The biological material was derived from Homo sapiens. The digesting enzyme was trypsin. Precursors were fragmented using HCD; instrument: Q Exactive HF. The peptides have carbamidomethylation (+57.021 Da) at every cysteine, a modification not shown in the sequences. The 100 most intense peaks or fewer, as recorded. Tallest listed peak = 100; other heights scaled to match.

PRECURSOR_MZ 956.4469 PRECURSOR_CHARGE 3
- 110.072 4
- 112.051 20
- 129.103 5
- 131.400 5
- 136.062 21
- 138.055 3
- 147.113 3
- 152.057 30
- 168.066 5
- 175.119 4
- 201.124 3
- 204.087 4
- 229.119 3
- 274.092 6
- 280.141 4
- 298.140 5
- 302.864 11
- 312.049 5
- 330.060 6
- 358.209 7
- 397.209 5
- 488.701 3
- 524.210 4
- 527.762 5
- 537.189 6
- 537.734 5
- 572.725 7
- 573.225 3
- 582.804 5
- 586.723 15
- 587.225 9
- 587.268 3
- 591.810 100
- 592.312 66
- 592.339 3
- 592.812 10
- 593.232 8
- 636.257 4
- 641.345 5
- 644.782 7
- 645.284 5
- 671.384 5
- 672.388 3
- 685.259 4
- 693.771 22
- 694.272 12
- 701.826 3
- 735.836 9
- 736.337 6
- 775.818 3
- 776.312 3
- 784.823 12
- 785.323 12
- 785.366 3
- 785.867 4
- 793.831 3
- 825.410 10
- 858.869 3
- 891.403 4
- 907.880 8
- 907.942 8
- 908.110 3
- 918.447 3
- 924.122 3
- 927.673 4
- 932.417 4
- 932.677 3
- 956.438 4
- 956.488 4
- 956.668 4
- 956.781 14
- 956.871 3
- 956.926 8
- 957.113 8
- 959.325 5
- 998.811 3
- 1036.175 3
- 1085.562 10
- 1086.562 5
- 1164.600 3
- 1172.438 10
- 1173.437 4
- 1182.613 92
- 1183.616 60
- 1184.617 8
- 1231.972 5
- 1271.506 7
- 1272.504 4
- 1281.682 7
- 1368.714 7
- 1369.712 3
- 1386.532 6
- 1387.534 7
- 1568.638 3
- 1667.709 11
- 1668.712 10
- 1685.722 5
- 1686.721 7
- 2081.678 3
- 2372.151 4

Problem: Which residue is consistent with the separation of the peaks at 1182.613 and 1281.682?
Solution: That is a gap of 99.069, so it matches valine (V) (residue mass 99.068).

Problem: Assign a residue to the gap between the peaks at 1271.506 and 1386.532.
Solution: A residue mass of 115.027, that of aspartate (D), matches the observed gap of 115.026.

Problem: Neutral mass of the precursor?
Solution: Take the m/z, subtract 1.00728, multiply what remains by 3, and you get 2866.319 Da.

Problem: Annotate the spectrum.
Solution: 110.072 imm. H, 129.103 y1-H2O, 147.113 y1, 201.124 internal IS, 229.119 internal DI, 280.141 b3, 358.209 y3, 397.209 internal PPTT, 524.210 b5, 537.189 b10²⁺, 537.734 b11-H3PO4²⁺, 582.804 y11-H2O²⁺, 586.723 b11²⁺, 587.225 b11²⁺ iso1, 587.268 b12-H3PO4²⁺, 591.810 y11²⁺, 592.312 y11²⁺ iso1, 592.812 y11²⁺ iso2, 593.232 b6-H3PO4, 636.257 b12²⁺, 641.345 y12²⁺, 644.782 b13-H3PO4²⁺, 645.284 b13-H3PO4²⁺ iso1, 671.384 y6, 672.388 y6 iso1, 685.259 b13-NH3²⁺, 693.771 b13²⁺, 694.272 b13²⁺ iso1, 784.823 b15-H2O²⁺, 785.323 b15-H2O²⁺ iso1, 793.831 b15²⁺, 959.325 b9, 1085.562 y10, 1086.562 y10 iso1, 1164.600 y11-H2O, 1172.438 b11, 1173.437 b11 iso1, 1182.613 y11, 1183.616 y11 iso1, 1184.617 y11 iso2, 1271.506 b12, 1272.504 b12 iso1, 1281.682 y12, 1368.714 y13, 1369.712 y13 iso1, 1386.532 b13, 1387.534 b13 iso1, 1568.638 b15-H2O, 1667.709 b16-H2O, 1668.712 b16-H2O iso1, 1685.722 b16, 1686.721 b16 iso1

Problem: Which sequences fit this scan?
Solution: AAHDES(ph)PGNNVVDISVPPTTDGQKPNK
Assignment confidence: 0.99

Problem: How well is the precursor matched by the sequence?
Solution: The theoretical m/z is 956.4451, which gives an error of +1.9 ppm.